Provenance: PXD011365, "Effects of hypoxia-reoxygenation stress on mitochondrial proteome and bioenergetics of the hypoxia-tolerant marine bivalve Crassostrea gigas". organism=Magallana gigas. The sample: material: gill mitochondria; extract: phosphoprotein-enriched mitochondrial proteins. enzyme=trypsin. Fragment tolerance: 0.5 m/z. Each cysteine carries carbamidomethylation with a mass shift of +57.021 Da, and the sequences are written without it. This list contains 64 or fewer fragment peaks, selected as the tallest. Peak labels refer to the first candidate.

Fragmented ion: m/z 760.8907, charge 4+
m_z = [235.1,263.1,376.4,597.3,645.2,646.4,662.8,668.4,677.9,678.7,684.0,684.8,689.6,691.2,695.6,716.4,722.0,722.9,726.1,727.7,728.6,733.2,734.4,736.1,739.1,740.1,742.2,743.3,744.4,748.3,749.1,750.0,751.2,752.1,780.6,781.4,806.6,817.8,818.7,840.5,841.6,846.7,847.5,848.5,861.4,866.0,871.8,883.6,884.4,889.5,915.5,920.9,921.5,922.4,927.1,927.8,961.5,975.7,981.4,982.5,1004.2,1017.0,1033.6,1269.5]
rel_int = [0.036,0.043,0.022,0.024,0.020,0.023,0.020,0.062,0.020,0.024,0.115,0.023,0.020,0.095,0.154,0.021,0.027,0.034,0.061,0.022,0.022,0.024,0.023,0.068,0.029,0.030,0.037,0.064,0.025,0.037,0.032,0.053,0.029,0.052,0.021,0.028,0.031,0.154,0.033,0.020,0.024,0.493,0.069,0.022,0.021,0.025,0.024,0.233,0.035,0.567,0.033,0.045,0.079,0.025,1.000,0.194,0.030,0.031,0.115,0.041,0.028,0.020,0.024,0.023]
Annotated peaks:
961.5 → y16²⁺
817.8 → y21³⁺
889.5 → y23³⁺ +QS
927.1 → y24³⁺ +L
981.4 → y25³⁺ +Y
263.1 → b2 +VY
376.4 → b3 +L
235.1 → a2
883.6 → y23-NH3³⁺ or y23-H2O³⁺
Best hit: VYLQSGNLMLNITDKDFDSNLENLKR (confidence 0.90)
PTMs: none | Mass error: +0.1 ppm | Bonds covered: 5 of 25 | Protein match: Prohibitin (A0A8W8K2D6) | Location: 41-66 | Organism: Magallana gigas | Order not fixed by the main ion series: Q4-S5, G6-L10, N11-R26